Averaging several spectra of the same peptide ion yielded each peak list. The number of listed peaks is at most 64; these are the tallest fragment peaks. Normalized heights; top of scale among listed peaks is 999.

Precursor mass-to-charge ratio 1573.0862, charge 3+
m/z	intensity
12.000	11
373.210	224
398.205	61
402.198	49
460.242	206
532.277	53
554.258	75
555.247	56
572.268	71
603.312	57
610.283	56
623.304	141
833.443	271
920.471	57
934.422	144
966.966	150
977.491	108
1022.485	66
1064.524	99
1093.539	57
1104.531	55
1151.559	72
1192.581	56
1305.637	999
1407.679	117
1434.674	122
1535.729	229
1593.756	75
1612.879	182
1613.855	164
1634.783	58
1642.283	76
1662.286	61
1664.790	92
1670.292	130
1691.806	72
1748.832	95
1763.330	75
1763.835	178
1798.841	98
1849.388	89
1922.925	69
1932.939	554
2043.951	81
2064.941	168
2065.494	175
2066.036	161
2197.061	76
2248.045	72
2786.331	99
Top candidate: ISNSTSPTSFVAWGGGAGTTHLNVQWQPSGGVTEPGSSGSPIYSPEK [0.90]
Explained intensity: 70%; Stretches of unproven order: I1-S4, T5-F10, G14-Q27, P28-S29, P35-G36, P41-I42, P45-K47
Fragment ions:
m/z 1305.637: y13
m/z 1932.939: y20
m/z 833.443: y7
m/z 1535.729: y15
m/z 373.210: y3
m/z 460.242: y4
m/z 1763.835: y35 2+ M+1
m/z 966.966: y20 2+
m/z 623.304: y5
m/z 1670.292: y34 2+
m/z 1434.674: y14
m/z 977.491: y9
m/z 1064.524: y10
m/z 1798.841: y36 2+
m/z 1748.832: y18
m/z 2043.951: y21-NH3
m/z 1642.283: b33 2+
m/z 1763.330: y35 2+
m/z 1151.559: y11
m/z 1691.806: y17
m/z 572.268: b6-H2O
m/z 1022.485: b10
m/z 398.205: internal PSGGV
m/z 1634.783: y16
m/z 603.312: internal PTSFVA
m/z 920.471: y8
m/z 1192.581: b12
m/z 1104.531: b11-NH3
m/z 532.277: internal PTSFV
m/z 402.198: b4

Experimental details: Sample origin: Escherichia coli. Frag. method: HCD.